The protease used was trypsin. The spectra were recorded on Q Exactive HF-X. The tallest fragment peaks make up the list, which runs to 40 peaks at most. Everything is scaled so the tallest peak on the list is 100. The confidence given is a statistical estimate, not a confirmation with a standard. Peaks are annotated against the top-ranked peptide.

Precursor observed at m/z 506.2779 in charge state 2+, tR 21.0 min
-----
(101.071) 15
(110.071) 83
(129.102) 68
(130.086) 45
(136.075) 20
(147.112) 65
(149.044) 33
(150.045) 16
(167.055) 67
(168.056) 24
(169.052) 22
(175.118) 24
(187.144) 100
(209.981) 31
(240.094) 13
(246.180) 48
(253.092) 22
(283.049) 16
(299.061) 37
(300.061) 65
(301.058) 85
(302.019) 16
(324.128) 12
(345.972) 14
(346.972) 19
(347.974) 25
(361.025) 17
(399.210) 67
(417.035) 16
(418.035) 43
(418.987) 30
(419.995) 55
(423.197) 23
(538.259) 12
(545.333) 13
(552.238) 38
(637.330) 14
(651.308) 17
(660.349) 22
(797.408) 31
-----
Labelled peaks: 147.11 -> y1, 246.18 -> y2, 545.33 -> y5, 660.35 -> y6, 797.41 -> y7, 399.21 -> y7++, 538.26 -> b5, 637.33 -> b6, 129.10 -> y1-H2O, 130.09 -> y1-NH3, 187.14 -> a2, 324.13 -> int HDA, 423.20 -> int HDAV, 110.07 -> immonium H
Proposed peptides:
* TIHDAVEVK | near certain, 99%
PTMs: none | Elemental formula: C44H74N12O15 | Monoisotopic mass: 1010.5397 Da | Precursor mass error: +1.6 ppm | Matched intensity: 44% | Neutral mass: 1010.541 Da